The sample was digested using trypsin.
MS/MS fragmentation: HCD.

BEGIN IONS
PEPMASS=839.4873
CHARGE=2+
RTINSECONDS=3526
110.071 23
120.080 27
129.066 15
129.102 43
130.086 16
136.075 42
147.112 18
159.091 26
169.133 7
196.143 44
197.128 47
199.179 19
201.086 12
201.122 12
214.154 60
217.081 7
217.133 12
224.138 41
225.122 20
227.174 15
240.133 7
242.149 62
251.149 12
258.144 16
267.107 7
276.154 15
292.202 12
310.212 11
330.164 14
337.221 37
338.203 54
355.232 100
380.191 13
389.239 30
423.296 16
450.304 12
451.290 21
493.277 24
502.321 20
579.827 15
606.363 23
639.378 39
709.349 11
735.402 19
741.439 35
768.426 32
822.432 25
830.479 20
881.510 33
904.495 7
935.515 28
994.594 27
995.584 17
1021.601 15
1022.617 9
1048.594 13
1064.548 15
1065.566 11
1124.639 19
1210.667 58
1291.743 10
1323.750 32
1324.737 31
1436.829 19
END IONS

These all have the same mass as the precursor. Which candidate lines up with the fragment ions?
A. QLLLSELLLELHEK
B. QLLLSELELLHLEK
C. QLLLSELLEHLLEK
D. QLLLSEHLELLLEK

C, sequence QLLLSELLEHLLEK.

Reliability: 99%
Marked peaks:
- 110.071: Imm-H
- 129.102: y1-H2O
- 130.086: y1-NH3
- 147.112: y1
- 199.179: internal LL-CO
- 201.122: internal LS
- 214.154: a2
- 217.081: internal SE
- 224.138: b2-H2O
- 225.122: b2-NH3
- 227.174: internal LL
- 242.149: b2
- 251.149: internal HL
- 258.144: y2-H2O
- 267.107: internal EH
- 276.154: y2
- 330.164: internal LSE
- 337.221: b3-H2O
- 338.203: b3-NH3
- 355.232: b3
- 380.191: internal LEH
- 389.239: y3
- 450.304: b4-H2O
- 451.290: b4-NH3
- 493.277: internal LLEH
- 502.321: y4
- 579.827: b10-H2O++
- 639.378: y5
- 768.426: y6
- 830.479: precursor-H2O++
- 881.510: y7
- 994.594: y8
- 1021.601: b9-H2O
- 1210.667: y10
- 1323.750: y11
- 1436.829: y12